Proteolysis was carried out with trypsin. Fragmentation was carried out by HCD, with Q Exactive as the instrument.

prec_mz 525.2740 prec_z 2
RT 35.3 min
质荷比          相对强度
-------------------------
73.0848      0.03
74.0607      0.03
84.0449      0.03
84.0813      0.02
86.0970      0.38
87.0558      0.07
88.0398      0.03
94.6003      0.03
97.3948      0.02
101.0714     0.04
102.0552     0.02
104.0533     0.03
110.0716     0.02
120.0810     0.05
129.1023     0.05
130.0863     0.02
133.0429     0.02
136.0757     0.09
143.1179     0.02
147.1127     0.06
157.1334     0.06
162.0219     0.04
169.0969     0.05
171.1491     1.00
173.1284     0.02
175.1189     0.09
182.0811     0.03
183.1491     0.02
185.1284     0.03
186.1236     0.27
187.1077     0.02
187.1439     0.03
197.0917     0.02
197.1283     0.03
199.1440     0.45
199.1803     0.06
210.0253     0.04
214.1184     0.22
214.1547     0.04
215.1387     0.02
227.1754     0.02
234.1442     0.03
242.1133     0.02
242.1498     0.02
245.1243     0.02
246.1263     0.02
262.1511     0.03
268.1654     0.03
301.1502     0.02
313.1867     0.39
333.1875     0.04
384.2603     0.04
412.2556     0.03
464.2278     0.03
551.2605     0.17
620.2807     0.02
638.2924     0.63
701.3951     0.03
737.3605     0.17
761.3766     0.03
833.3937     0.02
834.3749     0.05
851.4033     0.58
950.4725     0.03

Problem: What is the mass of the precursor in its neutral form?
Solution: 1048.533 Da, i.e. (m/z − 1.00728) × 2.

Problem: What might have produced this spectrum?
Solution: VVNVSSMASR (prob. 99%)

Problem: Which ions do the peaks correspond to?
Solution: y1 at 175.12, y2 at 262.15, y3 at 333.19, y4 at 464.23, y5 at 551.26, y6 at 638.29, y7 at 737.36, y8 at 851.40, y9 at 950.47, b2 at 199.14, b3 at 313.19, b4 at 412.26, y2-NH3 at 245.12, y6-H2O at 620.28, y8-H2O at 833.39, y8-NH3 at 834.37, a2 at 171.15, a4 at 384.26, int. VS-H2O at 169.10, int. VN-CO at 186.12, int. VS at 187.11, int. VN at 214.12, int. NVS at 301.15, immonium N at 87.06, immonium M at 104.05